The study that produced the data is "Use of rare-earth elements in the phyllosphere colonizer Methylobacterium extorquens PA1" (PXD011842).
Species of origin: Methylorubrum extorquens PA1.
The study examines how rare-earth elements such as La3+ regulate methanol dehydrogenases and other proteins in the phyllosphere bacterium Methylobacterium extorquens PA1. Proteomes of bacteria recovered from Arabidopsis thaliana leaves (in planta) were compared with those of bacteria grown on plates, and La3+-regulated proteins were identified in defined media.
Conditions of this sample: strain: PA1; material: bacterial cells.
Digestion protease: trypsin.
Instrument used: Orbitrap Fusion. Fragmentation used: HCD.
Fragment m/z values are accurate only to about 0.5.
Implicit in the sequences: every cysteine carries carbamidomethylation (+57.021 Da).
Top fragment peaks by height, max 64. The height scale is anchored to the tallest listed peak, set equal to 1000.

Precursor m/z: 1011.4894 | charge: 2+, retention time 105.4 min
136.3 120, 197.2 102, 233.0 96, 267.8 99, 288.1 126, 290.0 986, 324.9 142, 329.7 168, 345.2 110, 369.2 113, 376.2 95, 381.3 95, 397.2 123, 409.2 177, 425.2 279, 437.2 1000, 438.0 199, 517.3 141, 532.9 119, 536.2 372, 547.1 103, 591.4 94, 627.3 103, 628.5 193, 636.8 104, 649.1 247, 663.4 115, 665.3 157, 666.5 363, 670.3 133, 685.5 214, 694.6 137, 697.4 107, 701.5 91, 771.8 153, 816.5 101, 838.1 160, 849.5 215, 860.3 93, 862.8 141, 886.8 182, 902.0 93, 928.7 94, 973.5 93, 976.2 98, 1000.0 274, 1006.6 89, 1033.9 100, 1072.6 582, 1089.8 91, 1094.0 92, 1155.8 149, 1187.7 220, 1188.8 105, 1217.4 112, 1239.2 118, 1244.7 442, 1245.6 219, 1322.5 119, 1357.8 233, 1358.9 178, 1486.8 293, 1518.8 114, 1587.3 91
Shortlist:
1. (+27.99)-GFGFVELGDGSGDAFLHIR	strong
PTMs: formylation on the N-terminus
Elemental formula: C92H132N24O28
Calculated monoisotopic mass: 2020.9643 Da
Precursor error: -0.0 ppm
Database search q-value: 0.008
Order not shown by the fragments: G1-F2, G10-S11, G12-A14, F15-L16, I18-R19
Annotated peaks:
437.2  b4
290.0  b3
1072.6  y10
1244.7  y12
536.2  b5
1486.8  y14
425.2  y3
1357.8  y13
1187.7  y11
1245.6  y12 13C
685.5  y5
438.0  b4 13C
1358.9  y13 13C
409.2  a4
665.3  b6
288.1  y2
1188.8  y11 13C
233.0  b2
928.7  y8